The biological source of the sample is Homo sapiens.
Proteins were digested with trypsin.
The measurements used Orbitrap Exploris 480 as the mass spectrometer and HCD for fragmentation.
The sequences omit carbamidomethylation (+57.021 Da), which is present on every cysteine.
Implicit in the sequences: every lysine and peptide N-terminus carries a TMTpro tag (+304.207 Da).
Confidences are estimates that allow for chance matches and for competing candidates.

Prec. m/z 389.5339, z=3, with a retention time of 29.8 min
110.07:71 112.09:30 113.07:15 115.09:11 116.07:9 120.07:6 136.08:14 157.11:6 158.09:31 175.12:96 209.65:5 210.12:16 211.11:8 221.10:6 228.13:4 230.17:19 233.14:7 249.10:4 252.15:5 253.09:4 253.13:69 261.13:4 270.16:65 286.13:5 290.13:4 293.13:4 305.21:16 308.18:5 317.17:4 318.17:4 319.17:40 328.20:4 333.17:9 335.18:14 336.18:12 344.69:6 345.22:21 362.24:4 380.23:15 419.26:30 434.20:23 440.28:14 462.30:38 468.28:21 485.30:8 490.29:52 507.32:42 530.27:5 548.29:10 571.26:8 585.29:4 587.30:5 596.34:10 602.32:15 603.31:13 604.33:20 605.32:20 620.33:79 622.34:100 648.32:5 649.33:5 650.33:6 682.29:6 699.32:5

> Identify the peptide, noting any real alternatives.
YQHDGSR - very strong

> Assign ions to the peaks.
175.12 y1; 110.07 imm. H; 319.17 y3; 158.09 y1-NH3; 112.09 imm. R-NH3; 434.20 y4; 468.28 b1; 305.21 tag ion; 136.08 imm. Y; 440.28 a1; 596.34 b2; 571.26 y5; 682.29 y6-NH3; 157.11 y1-H2O; 699.32 y6; 286.13 y5^2+

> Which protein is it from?
BMP and activin membrane-bound inhibitor homolog (BAMBI, Q13145), residues 127 to 133.

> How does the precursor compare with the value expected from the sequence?
By calculation the m/z is 389.5340, which means an error of -0.2 ppm.

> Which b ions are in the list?
b1 and b2.

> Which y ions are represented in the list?
y1, y3, y4, y5 and y6.